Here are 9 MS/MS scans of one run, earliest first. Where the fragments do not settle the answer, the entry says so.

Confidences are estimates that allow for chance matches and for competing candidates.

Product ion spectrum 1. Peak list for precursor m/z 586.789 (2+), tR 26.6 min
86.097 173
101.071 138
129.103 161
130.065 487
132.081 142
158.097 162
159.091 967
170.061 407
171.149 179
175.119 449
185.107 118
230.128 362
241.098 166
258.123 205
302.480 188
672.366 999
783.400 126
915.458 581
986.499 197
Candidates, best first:
1) WADQPETAVR - 90%
Monoisotopic mass: 1171.5622 Da
Order taken from the database: D3-Q4, P5-V9
Ions assigned: 175.119 is y1+; 672.366 is y6+; 915.458 is y8+; 986.499 is y9+; 258.123 is b2+; 783.400 is y7-NH3+; 230.128 is a2+; 101.071 is Imm-Q; 159.091 is Imm-W

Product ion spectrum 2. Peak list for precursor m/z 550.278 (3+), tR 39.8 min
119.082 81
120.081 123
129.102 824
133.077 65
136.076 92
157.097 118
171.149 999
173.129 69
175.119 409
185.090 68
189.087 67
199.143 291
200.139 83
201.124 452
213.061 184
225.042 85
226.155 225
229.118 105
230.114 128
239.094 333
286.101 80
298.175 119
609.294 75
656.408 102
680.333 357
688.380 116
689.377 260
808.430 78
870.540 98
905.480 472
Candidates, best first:
1) VVDLSDDPKASAFER - 90%
Monoisotopic mass: 1647.8104 Da
Order taken from the database: D3-D7, S11-E14
Ions assigned: 175.119 is y1+; 609.294 is y5+; 680.333 is y6+; 808.430 is y7+; 905.480 is y8+; 199.143 is b2+; 171.149 is a2+; 173.129 is int(LS-CO); 200.139 is int(KA); 201.124 is int(LS); 226.155 is int(PK); 229.118 is int(DL); 230.114 is int(ASA); 120.081 is Imm-F

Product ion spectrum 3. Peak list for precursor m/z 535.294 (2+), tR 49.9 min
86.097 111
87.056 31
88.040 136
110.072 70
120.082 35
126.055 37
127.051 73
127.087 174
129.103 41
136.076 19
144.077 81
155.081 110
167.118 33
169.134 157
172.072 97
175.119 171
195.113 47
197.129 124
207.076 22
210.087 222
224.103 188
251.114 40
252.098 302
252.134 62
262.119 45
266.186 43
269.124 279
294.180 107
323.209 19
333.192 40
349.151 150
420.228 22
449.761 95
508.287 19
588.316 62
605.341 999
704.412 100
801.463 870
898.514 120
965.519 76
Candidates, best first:
1) NGPPVPFSVR - 99%
Monoisotopic mass: 1068.5716 Da
Order taken from the database: N1-G2, F7-V9
Ions assigned: 175.119 is y1+; 508.287 is y4+; 605.341 is y5+; 704.412 is y6+; 801.463 is y7+; 898.514 is y8+; 449.761 is y8++; 172.072 is b2+; 269.124 is b3+; 588.316 is y5-NH3+; 251.114 is b3-H2O+; 252.098 is b3-NH3+; 349.151 is b4-NH3+; 87.056 is a1+; 144.077 is a2+; 127.087 is int(GP-CO); 155.081 is int(GP); 167.118 is int(PP-CO); 169.134 is int(PV-CO); 195.113 is int(PP); 197.129 is int(PV); 252.134 is int(GPP); 294.180 is int(PPV); 120.082 is Imm-F

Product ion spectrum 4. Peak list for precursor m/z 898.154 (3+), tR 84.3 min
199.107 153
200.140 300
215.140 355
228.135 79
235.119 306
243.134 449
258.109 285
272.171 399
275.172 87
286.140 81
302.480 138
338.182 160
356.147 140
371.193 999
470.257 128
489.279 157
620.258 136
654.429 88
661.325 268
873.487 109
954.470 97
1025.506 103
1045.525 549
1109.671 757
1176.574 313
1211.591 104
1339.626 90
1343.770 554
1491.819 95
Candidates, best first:
1) IEQVYGQAVDVFPHPTTGVPLVVAR - 90%
Monoisotopic mass: 2691.4384 Da
Order taken from the database: I1-E2, Y5-F12, P13-H14, P15-V19, P20-R25
Ions assigned: 654.429 is y6+; 1109.671 is y11+; 1343.770 is y13+; 243.134 is b2+; 371.193 is b3+; 470.257 is b4+; 215.140 is a2+; 200.140 is int(QV-CO); 228.135 is int(QV); 235.119 is int(PH); 258.109 is int(EQ); 286.140 is int(AVD)
Apparently also in the isolation window: TPEEYMGDVIGDLNSR, 2+, precursor 898.41. Ions: 199.107 is b2+; 489.279 is y4+; 620.258 is b5+; 661.325 is y6+; 1045.525 is y10+; 1176.574 is y11+; 1339.626 is y12+

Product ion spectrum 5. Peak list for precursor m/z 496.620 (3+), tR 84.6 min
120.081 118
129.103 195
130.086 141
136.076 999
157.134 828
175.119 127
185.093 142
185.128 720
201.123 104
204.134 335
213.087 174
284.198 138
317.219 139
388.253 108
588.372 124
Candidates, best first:
1) ALVPDYQLSLAIGK - 90%
Monoisotopic mass: 1486.8395 Da
Order taken from the database: A1-L2, P4-L8, S9-L10, G13-K14
Ions assigned: 204.134 is y2+; 317.219 is y3+; 388.253 is y4+; 588.372 is y6+; 185.128 is b2+; 284.198 is b3+; 129.103 is y1-H2O+; 130.086 is y1-NH3+; 157.134 is a2+; 185.093 is int(PD-CO); 201.123 is int(LS); 213.087 is int(PD); 136.076 is Imm-Y

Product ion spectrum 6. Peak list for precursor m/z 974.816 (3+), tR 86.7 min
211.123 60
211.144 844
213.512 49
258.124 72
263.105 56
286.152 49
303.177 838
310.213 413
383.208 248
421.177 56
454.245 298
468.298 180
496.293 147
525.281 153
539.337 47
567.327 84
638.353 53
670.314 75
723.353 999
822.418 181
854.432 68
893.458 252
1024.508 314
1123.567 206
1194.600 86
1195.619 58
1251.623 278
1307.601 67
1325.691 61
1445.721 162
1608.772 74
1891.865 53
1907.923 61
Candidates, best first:
1) LPVWAADYVLADYGHGAVMAVPAHDQR - 99%
Monoisotopic mass: 2921.4283 Da
Order taken from the database: L1-P2, A6-V9, L10-D12, G14-H15, P22-D25, Q26-R27
Ions assigned: 303.177 is y2+; 723.353 is y6+; 822.418 is y7+; 893.458 is y8+; 1024.508 is y9+; 1123.567 is y10+; 1194.600 is y11+; 1251.623 is y12+; 1445.721 is y14+; 1608.772 is y15+; 1907.923 is y18+; 211.144 is b2+; 310.213 is b3+; 496.293 is b4+; 567.327 is b5+; 286.152 is y2-NH3+; 468.298 is a4+; 539.337 is a5+; 258.124 is int(WA); 383.208 is int(PVW); 454.245 is int(PVWA); 525.281 is int(PVWAA)

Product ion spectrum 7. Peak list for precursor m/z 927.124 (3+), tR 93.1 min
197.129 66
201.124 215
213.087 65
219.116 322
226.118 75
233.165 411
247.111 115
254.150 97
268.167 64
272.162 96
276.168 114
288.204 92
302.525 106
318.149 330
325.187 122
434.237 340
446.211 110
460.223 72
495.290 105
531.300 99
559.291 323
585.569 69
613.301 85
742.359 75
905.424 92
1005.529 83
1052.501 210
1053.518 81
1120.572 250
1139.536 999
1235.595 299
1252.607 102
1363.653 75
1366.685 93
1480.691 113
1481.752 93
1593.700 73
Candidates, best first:
1) M(ox)VAAGLPDFGPVQNNISFNDEIGTTR - 90%
Monoisotopic mass: 2778.3283 Da
Order taken from the database: M1-V2, A4-G5, P7-Q13, N19-I22, G23-T24, T25-R26
Ions assigned: 276.168 is y2+; 434.237 is y4+; 905.424 is y8+; 1052.501 is y9+; 1139.536 is y10+; 1252.607 is y11+; 1480.691 is y13+; 247.111 is b2+; 318.149 is b3+; 446.211 is b5+; 559.291 is b6+; 1235.595 is y11-NH3+; 254.150 is b3-CH4SO+; 325.187 is b4-CH4SO+; 495.290 is b6-CH4SO+; 219.116 is a2+; 531.300 is a6+; 197.129 is int(PV); 201.124 is int(IS); 213.087 is int(PD); 268.167 is int(GLP); 272.162 is int(IGT); 613.301 is int(PDFGPV)

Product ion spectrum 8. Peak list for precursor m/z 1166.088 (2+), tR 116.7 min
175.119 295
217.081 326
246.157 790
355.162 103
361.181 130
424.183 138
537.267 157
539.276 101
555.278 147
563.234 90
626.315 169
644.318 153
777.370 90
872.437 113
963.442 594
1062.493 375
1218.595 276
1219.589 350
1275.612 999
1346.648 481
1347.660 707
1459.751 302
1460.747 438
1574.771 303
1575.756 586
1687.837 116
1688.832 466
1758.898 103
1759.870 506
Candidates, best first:
1) SEVGSLALDLAGGVVGETLSDDAR - 75%
2) SEVGSLAIDLAGGVVGETLSDDAR - 25%
Mass alone cannot separate the I and L versions.
Ions assigned, assuming the first: 175.119 is y1+; 246.157 is y2+; 361.181 is y3+; 563.234 is y5+; 777.370 is y7+; 963.442 is y9+; 1062.493 is y10+; 1218.595 is y12+; 1275.612 is y13+; 1346.648 is y14+; 1459.751 is y15+; 1574.771 is y16+; 1687.837 is y17+; 1758.898 is y18+; 217.081 is b2+; 644.318 is b7+; 872.437 is b9+; 355.162 is b4-H2O+; 555.278 is b6-H2O+; 626.315 is b7-H2O+; 1219.589 is y12+ 13C; 1347.660 is y14+ 13C; 1460.747 is y15+ 13C

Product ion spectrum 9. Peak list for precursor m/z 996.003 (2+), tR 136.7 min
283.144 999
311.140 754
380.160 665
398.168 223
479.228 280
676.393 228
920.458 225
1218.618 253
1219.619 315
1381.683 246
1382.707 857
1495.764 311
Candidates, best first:
1) FYSVIYNAIDEIESSLK - 90%
Monoisotopic mass: 1989.9935 Da
Order taken from the database: F1-Y2, V4-I5, N7-I9, D10-E11, I12-K17
Ions assigned: 676.393 is y6+; 920.458 is y8+; 1218.618 is y11+; 1381.683 is y12+; 311.140 is b2+; 398.168 is b3+; 380.160 is b3-H2O+; 479.228 is b4-H2O+; 283.144 is a2+; 1219.619 is y11+ 13C

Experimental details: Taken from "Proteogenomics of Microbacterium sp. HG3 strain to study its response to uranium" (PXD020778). Sample from Microbacterium sp. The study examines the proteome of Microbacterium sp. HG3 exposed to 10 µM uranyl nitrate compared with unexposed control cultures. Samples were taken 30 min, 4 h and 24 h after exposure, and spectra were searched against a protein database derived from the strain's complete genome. Recorded for this sample: strain: HG3. Proteolysis was carried out with trypsin. Data were collected on Q Exactive HF.